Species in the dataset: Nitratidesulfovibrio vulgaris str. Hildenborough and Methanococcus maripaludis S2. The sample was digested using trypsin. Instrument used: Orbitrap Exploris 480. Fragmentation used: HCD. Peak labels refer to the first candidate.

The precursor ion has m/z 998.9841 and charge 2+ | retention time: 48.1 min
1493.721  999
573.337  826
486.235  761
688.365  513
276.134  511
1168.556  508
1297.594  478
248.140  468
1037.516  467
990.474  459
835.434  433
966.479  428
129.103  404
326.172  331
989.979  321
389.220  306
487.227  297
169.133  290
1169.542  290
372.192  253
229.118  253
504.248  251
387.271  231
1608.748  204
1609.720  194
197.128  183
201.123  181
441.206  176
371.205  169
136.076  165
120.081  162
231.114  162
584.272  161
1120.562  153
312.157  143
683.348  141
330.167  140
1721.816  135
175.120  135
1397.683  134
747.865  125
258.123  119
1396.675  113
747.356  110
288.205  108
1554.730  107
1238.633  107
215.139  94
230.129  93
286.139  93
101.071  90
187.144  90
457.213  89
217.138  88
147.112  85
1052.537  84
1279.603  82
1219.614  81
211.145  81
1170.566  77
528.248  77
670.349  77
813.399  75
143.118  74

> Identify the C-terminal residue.
It is arginine (R).

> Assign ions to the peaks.
101.071 is a1 | 120.081 is F immonium | 169.133 is internal PV-CO | 175.120 is y1 | 197.128 is internal PV | 201.123 is internal LD-CO | 229.118 is internal LD | 248.140 is a2 | 258.123 is b2-H2O | 276.134 is b2 | 286.139 is internal ADV | 288.205 is y2 | 312.157 is internal DPV | 326.172 is internal LDP | 371.205 is b3-H2O | 372.192 is b3-NH3 | 387.271 is y3 | 389.220 is b3 | 457.213 is internal PVEM | 486.235 is b4-H2O | 487.227 is b4-NH3 | 504.248 is b4 | 528.248 is internal PVEMA | 573.337 is y5 | 584.272 is b5-NH3 | 670.349 is y6-H2O | 683.348 is b6-NH3 | 688.365 is y6 | 747.356 is y13++ | 835.434 is y7 | 966.479 is y8 | 989.979 is precursor-H2O++ | 990.474 is precursor-NH3++ | 1037.516 is y9 | 1168.556 is y10 | 1297.594 is y11 | 1396.675 is y12 | 1397.683 is y12 isotope | 1493.721 is y13 | 1608.748 is y14 | 1721.816 is y15

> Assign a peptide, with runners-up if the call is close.
- QFLDPVEMAMFN[Deamidated]ADVIR (confidence 0.99)